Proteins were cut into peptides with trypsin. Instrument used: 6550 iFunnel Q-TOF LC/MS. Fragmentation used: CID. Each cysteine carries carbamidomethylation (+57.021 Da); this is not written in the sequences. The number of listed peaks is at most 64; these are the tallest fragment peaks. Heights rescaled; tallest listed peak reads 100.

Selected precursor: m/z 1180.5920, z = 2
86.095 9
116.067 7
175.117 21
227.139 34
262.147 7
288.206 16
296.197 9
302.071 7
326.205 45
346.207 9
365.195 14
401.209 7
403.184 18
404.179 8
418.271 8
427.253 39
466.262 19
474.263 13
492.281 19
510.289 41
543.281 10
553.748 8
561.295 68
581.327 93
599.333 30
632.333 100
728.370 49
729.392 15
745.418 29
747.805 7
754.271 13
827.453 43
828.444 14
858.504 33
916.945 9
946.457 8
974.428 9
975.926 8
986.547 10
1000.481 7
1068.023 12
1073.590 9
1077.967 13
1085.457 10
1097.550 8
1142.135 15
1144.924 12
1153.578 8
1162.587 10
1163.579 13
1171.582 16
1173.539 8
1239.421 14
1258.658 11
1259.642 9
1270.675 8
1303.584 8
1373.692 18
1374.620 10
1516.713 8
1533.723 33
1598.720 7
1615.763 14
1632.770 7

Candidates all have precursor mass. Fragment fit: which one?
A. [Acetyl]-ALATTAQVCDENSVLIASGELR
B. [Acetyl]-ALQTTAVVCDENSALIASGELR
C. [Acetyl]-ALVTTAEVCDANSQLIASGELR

C. Count of matched b and y ions: 9 for A, 10 for B and 23 for C.

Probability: 0.99
Labelled peaks: {"immonium L/I": 86.095, "y1": 175.117, "b2": 227.139, "y2": 288.206, "b3": 326.205, "b4": 427.253, "y4": 474.263, "b5-H2O": 510.289, "y5-H2O": 543.281, "y5": 561.295, "b6-H2O": 581.327, "b6": 599.333, "y6": 632.333, "b7": 728.370, "y7": 745.418, "b8": 827.453, "y8": 858.504, "y17^2+": 916.945, "y9": 986.547, "y10": 1073.590, "precursor-H2O^2+": 1171.582, "b11": 1173.539, "y12": 1258.658, "y13": 1373.692, "b13": 1374.620, "y14-NH3": 1516.713, "y14": 1533.723, "b15-NH3": 1598.720, "b15": 1615.763, "y15": 1632.770}